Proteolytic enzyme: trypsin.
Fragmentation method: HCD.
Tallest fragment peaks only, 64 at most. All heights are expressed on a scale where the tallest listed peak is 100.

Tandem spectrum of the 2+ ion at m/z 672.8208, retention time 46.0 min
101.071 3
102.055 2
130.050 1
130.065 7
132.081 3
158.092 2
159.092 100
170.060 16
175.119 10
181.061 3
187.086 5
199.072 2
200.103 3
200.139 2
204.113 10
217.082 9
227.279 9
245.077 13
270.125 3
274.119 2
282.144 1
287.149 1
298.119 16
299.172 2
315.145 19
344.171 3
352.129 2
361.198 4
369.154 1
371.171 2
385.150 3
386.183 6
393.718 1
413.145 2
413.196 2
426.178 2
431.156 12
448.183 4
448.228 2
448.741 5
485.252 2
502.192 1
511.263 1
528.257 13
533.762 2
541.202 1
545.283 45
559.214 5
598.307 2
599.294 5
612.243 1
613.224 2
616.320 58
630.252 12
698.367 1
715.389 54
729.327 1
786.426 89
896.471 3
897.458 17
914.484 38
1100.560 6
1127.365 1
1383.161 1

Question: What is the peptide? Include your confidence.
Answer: {"DEWQAVAPSWR": "99%"}

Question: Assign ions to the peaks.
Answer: 101.071 = immonium Q; 102.055 = immonium E; 158.092 = y_1-NH3; 159.092 = immonium W; 175.119 = y_1; 200.103 = int. QA; 217.082 = a_2; 245.077 = b_2; 274.119 = int. SW; 287.149 = int. WQ-CO; 299.172 = int. QAV; 315.145 = int. WQ; 344.171 = y_2-NH3; 361.198 = y_2; 371.171 = int. PSW; 386.183 = int. WQA; 393.718 = y_7^2; 413.145 = b_3-H2O; 431.156 = b_3; 448.228 = y_3; 448.741 = y_8-H2O^2; 485.252 = int. WQAV; 528.257 = y_4-NH3; 541.202 = b_4-H2O; 545.283 = y_4; 559.214 = b_4; 598.307 = y_5-H2O; 599.294 = y_5-NH3; 612.243 = b_5-H2O; 613.224 = b_5-NH3; 616.320 = y_5; 630.252 = b_5; 698.367 = y_6-NH3; 715.389 = y_6; 729.327 = b_6; 786.426 = y_7; 896.471 = y_8-H2O; 897.458 = y_8-NH3; 914.484 = y_8; 1100.560 = y_9

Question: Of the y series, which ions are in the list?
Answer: y1, y2, y3, y4, y5, y6, y7, y8 and y9.

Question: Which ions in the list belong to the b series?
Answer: b2, b3, b4, b5 and b6.